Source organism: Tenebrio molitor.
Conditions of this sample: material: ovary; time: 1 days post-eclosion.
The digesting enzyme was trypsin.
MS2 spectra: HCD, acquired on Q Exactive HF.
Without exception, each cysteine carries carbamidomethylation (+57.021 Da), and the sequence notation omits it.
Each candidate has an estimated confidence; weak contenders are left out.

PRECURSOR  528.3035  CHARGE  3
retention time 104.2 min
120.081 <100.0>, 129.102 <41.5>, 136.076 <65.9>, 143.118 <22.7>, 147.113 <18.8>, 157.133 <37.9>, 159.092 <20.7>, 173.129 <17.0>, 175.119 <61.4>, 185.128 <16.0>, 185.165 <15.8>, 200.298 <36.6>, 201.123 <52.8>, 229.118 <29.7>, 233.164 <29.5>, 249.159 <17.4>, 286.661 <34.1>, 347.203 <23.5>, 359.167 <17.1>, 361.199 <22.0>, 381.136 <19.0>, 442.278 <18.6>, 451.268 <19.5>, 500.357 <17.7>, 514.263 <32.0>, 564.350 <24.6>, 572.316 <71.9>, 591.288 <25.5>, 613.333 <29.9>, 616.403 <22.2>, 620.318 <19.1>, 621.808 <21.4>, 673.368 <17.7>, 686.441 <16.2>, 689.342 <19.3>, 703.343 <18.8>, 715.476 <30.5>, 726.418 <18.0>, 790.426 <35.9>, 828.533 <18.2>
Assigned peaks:
* 572.316 = y5
* 136.076 = imm. Y
* 175.119 = y1
* 157.133 = a2
* 286.661 = y5^2+
* 613.333 = PPLAAY internal
* 347.203 = y3
* 673.368 = y6
* 185.128 = b2
Sequences that fit: {"AIPPLAAYLTPQATR": "90%"}
Modifications: none
Precursor mass error: +0.5 ppm
Bond coverage: 5 of 14
From protein: Nipped-B protein (GEV33_009693, A0A8J6HFA6)
Species: Tenebrio molitor
Order not shown by the fragments: A1-I2, P3-L9, P11-Q12, A13-T14